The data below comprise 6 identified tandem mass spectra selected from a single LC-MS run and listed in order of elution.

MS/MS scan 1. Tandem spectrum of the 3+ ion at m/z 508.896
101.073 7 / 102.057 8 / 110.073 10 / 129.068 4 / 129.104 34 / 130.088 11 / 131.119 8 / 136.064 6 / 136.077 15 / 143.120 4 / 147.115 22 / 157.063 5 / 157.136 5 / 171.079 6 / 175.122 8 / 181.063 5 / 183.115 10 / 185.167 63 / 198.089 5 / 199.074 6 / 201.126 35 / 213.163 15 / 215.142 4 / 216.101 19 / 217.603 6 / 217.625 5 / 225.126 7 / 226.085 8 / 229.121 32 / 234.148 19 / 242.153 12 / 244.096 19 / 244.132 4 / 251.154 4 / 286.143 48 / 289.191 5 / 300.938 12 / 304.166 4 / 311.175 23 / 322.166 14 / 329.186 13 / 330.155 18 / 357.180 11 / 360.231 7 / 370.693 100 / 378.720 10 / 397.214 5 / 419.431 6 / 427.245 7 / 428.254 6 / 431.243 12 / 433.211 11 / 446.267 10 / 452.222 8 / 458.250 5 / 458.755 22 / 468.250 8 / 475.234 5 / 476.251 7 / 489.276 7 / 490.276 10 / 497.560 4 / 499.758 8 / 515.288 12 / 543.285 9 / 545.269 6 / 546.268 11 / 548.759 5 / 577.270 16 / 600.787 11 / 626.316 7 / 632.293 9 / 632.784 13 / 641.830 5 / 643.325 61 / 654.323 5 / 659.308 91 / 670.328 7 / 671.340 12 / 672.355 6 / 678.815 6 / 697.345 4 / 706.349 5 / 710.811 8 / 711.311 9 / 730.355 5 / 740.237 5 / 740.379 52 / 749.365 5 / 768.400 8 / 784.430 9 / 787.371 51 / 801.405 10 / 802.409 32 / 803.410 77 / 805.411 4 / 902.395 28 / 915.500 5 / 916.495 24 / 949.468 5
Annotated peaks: y1 147.115 | y2 234.148 | y3 397.214 | y4 468.250 | y6 670.328 | y9 949.468 | y9^2+ 475.234 | y10^2+ 548.759 | y11^2+ 577.270 | b2 244.096 | y1-H2O 129.104 | y1-NH3 130.088 | y11-CH4SO^2+ 545.269 | y12-H2O^2+ 632.293 | y12-NH3^2+ 632.784 | b2-H2O 226.085 | a2 216.101 | imm Q 101.073 | imm E 102.057 | imm H 110.073 | imm Y 136.077
Ranking: {"NEQGM[Oxidation]AHAAMAYSK": 0.90}

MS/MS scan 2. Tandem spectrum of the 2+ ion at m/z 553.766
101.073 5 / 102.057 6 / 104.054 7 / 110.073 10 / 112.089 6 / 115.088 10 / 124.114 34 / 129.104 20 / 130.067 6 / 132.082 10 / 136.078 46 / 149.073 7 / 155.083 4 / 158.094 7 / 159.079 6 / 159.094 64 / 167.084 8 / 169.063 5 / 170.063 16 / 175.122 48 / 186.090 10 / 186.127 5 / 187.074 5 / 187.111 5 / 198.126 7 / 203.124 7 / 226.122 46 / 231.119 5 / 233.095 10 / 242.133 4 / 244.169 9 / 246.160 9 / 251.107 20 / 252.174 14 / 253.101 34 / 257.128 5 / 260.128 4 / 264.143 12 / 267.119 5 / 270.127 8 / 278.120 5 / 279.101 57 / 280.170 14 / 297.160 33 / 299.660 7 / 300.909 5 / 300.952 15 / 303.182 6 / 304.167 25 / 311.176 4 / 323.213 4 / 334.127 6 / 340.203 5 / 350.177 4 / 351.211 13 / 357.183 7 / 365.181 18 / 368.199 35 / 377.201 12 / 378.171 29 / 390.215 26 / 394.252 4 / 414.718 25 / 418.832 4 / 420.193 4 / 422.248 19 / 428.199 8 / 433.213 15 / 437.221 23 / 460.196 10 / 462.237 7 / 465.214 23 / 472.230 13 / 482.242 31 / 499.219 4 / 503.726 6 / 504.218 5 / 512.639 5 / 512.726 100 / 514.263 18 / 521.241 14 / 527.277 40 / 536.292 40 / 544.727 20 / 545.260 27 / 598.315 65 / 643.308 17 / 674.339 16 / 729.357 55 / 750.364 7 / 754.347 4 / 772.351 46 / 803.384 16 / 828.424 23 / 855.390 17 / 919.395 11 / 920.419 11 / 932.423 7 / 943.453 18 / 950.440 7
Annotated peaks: y1 175.122 | y2 303.182 | y3 390.215 | y4 527.277 | y4^2+ 264.143 | y5 598.315 | y5^2+ 299.660 | y6 729.357 | y6^2+ 365.181 | y7 828.424 | y7^2+ 414.718 | y8 943.453 | y8^2+ 472.230 | b2 279.101 | b3 378.171 | y1-NH3 158.094 | a2 251.107 | a3 350.177 | imm Q 101.073 | imm M 104.054 | imm H 110.073 | imm R-NH3 112.089 | imm Y 136.078
Ranking: {"YDVMAHSQR": 0.99}
Another precursor seems to contribute: WM[Oxidation]EEHMAR/2 at m/z 553.24, with y2 246.160 | b2 334.127 | y3 377.201 | y4 514.263 | y5 643.308 | y6 772.351 | y7 919.395

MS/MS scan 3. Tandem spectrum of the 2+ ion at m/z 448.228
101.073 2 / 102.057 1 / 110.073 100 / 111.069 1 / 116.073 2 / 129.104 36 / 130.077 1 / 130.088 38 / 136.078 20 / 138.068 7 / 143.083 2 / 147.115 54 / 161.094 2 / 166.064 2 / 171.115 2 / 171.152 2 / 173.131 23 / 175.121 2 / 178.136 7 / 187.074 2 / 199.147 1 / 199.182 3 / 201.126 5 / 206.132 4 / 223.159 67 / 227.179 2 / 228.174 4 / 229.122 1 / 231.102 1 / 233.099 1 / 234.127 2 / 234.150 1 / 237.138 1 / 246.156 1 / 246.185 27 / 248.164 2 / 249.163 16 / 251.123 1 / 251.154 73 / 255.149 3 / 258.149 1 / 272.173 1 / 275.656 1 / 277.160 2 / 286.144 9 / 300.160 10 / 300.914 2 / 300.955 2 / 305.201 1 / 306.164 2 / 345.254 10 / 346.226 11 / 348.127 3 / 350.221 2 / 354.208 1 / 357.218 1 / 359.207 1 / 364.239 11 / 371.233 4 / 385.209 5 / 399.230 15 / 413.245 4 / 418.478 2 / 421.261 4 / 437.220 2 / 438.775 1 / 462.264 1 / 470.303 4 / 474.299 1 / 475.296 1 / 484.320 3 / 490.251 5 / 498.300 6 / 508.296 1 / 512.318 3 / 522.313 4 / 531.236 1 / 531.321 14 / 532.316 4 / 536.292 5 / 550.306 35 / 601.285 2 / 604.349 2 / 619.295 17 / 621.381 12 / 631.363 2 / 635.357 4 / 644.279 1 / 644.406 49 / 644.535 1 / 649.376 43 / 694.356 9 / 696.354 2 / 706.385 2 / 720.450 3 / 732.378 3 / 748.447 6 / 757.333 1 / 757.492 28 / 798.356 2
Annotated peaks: y1 175.121 | y2 272.173 | y3 359.207 | y4 490.251 | y5 619.295 | y6 732.378 | b2 277.160 | y2-NH3 255.149 | y5-H2O 601.285 | a2 249.163 | imm E 102.057 | imm Y 136.078
Ranking: {"YIEMSPR": 0.90}
Another precursor seems to contribute: HLIGEVVK/2 at m/z 447.78, with y1 147.115 | y2 246.185 | b2 251.154 | y3 345.254 | b3 364.239 | b4 421.261 | y4 474.299 | y5 531.321 | b5 550.306 | y6 644.406 | b6 649.376 | b7 748.447 | y7 757.492

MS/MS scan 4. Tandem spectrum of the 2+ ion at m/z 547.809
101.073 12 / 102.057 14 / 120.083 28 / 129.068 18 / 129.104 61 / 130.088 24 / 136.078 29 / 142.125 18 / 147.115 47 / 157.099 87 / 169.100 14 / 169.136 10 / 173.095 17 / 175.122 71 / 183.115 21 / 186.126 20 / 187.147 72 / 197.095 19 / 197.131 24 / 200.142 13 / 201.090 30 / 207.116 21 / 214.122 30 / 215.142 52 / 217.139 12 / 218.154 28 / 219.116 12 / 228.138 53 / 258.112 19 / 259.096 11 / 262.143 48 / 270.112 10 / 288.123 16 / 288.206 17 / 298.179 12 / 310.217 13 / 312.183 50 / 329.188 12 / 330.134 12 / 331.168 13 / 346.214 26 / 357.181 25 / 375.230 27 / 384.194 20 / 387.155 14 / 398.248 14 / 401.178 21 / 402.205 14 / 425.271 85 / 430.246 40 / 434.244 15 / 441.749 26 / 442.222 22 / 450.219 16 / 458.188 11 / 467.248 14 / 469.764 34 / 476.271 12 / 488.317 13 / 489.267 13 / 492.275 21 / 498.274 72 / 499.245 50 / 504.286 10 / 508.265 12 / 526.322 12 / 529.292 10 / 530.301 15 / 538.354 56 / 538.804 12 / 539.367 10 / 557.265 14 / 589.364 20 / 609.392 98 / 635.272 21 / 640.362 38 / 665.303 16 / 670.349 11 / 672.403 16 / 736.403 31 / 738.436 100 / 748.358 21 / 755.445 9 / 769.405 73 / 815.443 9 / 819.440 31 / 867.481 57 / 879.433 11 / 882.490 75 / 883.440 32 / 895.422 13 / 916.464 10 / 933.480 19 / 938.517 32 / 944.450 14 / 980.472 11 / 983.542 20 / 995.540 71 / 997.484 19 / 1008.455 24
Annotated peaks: y1 175.122 | y2 312.183 | y3 425.271 | y4 538.354 | y5 609.392 | y6 738.436 | y7 867.481 | y7^2+ 434.244 | y8 938.517 | y8^2+ 469.764 | y9 995.540 | y9^2+ 498.274 | b2 157.099 | b3 228.138 | b4 357.181 | b6 557.265 | b7 670.349 | y9-H2O^2+ 489.267 | a2 129.104 | a3 200.142 | a4 329.188 | precursor-H2O^2+ 538.804 | int. GAE 258.112 | int. AEE 330.134 | int. GAEE 387.155 | imm E 102.057
Ranking: {"VGAEEAILHR": 0.99}
Another precursor seems to contribute: VNM[Oxidation]M[Oxidation]TLLDK/2 at m/z 548.78, with y1 147.115 | b2 214.122 | y2 262.143 | y3 375.230 | y4 488.317 | y5 589.364 | y6 736.403 | y7 883.440 | y8 997.484

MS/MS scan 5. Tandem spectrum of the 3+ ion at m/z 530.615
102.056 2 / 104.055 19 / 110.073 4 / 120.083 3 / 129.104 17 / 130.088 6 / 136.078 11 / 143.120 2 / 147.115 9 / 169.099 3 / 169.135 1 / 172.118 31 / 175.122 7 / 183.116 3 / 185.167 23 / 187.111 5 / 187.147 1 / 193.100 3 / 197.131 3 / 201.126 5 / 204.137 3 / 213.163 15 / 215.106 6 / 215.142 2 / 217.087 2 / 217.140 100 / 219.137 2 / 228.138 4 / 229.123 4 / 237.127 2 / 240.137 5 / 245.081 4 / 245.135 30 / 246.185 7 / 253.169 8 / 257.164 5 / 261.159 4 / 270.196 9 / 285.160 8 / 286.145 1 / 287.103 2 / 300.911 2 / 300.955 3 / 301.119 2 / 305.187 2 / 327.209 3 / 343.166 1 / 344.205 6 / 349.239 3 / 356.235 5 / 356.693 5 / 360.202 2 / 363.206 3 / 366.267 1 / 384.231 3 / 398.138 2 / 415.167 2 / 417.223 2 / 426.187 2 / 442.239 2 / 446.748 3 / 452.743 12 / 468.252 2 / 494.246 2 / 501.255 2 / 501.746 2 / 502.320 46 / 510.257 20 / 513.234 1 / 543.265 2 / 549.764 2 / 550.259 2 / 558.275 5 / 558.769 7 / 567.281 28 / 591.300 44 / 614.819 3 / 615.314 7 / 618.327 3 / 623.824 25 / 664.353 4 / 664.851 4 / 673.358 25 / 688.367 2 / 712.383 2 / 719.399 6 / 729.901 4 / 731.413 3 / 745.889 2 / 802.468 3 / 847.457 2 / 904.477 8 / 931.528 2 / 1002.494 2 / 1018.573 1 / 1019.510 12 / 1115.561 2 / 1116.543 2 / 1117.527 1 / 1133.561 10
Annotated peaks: y1 147.115 | y2 261.159 | y5 618.327 | y6 731.413 | y8 931.528 | y9 1018.573 | y12^2+ 688.367 | y13^2+ 745.889 | b2 215.106 | y1-H2O 129.104 | y1-NH3 130.088 | a2 187.111 | imm E 102.056
Ranking: {"VDELDSSIINKDNK": 0.90}

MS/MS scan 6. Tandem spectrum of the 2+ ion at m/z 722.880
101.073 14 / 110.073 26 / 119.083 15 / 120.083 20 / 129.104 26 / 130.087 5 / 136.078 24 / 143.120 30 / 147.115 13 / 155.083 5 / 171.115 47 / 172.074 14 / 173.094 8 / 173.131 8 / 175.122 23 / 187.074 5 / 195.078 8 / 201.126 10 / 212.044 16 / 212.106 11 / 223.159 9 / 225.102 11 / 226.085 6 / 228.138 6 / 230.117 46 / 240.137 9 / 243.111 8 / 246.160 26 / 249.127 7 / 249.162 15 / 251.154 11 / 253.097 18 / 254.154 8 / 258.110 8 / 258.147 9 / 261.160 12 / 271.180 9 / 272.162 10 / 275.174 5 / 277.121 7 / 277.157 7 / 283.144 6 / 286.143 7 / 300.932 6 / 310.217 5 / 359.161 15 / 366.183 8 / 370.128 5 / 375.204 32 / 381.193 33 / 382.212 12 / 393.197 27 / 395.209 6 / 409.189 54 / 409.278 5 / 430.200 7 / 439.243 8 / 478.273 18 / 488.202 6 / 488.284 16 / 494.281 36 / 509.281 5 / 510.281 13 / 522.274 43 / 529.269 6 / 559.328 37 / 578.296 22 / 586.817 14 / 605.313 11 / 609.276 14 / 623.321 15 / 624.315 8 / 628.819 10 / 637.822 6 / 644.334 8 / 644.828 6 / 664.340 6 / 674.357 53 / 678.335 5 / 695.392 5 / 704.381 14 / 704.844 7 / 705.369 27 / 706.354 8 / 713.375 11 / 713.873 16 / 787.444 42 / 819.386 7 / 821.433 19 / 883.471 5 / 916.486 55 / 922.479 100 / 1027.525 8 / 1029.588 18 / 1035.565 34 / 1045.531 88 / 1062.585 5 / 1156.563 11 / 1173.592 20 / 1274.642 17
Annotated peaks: y1 175.122 | y2 246.160 | y3 375.204 | y5 559.328 | y6 674.357 | y7 787.444 | y8 916.486 | y9 1045.531 | y10 1173.592 | y11 1274.642 | y11^2+ 637.822 | b2 171.115 | b3 272.162 | b5 529.269 | y9-H2O 1027.525 | y10-NH3 1156.563 | y10-H2O^2+ 578.296 | y11-H2O^2+ 628.819 | y12-H2O^2+ 664.340 | b3-H2O 254.154 | b4-H2O 382.212 | a2 143.120 | precursor-H2O^2+ 713.873 | int. TQE 359.161 | int. ATQE 430.200 | int. TQEE 488.202 | imm Q 101.073
Ranking: {"VATQEELDAIEAR": 0.99}

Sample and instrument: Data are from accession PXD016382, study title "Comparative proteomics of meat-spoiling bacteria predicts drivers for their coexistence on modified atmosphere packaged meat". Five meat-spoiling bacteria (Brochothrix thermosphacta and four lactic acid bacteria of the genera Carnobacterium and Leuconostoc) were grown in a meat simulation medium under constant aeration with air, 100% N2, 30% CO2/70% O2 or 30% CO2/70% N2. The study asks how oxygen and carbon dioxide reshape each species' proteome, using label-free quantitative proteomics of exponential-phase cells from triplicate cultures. Conditions of this sample: material: bacterial cells; medium: meat simulation medium; time: exponential growth phase. Protein digestion was performed with trypsin. Instrument: Q Exactive HF-X (fragmentation by HCD).